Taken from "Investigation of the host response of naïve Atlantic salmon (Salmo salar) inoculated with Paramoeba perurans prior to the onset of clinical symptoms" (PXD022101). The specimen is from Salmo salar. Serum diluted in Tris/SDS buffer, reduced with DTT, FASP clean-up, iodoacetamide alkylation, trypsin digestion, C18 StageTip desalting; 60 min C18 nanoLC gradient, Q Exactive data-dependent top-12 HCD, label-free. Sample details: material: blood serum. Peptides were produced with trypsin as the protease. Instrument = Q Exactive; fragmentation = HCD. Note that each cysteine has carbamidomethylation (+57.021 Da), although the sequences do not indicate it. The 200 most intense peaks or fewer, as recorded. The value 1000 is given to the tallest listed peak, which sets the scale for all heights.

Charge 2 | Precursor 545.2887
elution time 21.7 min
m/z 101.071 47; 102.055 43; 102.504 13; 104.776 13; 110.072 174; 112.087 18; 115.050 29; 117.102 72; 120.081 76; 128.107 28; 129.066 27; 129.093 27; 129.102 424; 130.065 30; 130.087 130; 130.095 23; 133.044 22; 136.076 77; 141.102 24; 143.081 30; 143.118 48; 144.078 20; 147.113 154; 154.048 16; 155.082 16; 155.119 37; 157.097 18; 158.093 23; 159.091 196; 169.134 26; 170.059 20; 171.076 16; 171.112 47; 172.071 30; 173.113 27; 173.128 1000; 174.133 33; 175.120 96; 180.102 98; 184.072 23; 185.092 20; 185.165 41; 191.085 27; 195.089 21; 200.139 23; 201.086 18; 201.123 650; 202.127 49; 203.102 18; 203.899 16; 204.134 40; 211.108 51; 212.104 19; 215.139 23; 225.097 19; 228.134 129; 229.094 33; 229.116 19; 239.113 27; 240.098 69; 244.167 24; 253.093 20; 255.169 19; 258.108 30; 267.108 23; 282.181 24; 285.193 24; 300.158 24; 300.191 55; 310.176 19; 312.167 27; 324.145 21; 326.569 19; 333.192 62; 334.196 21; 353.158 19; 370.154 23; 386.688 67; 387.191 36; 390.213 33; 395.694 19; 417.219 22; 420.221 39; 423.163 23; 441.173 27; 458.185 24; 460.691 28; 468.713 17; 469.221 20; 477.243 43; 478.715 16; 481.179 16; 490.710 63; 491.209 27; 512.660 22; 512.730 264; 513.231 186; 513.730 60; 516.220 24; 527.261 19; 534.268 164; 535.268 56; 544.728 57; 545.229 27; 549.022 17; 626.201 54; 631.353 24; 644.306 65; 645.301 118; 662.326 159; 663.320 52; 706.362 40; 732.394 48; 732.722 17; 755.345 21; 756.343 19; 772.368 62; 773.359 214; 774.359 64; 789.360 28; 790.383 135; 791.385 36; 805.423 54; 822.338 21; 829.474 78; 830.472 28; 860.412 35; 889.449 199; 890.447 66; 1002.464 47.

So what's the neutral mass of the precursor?
1088.563 Da, which is the difference m/z − 1.00728 multiplied by 2.

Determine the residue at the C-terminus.
The residue is lysine (K).

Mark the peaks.
y1 = 147.113, y2 = 333.192, y3 = 420.221, y4 = 477.243, y5 = 534.268, y6 = 662.326, y7 = 790.383, y7++ = 395.694, y8 = 889.449, b2 = 201.123, b3 = 300.191, y1-H2O = 129.102, y1-NH3 = 130.087, y6-H2O = 644.306, y6-NH3 = 645.301, y7-H2O = 772.368, y7-NH3 = 773.359, y7-H2O++ = 386.688, b3-H2O = 282.181, a2 = 173.128, internal-GG = 115.050, internal-VQ-CO = 200.139, internal-VQ = 228.134, Q immonium = 101.071, W immonium = 159.091, a2 isotope = 174.133, b2 isotope = 202.127, y2 isotope = 334.196, y7-H2O++ isotope = 387.191, y5 isotope = 535.268, y7-NH3 isotope = 774.359, y7 isotope = 791.385, y8 isotope = 890.447

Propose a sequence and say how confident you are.
SLVQQGGSWK, 0.99

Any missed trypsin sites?
Missed cleavages: none.

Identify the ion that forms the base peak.
For m/z 173.128, the assignment is a2: the first 2 residues (SL), charge 1+, minus CO.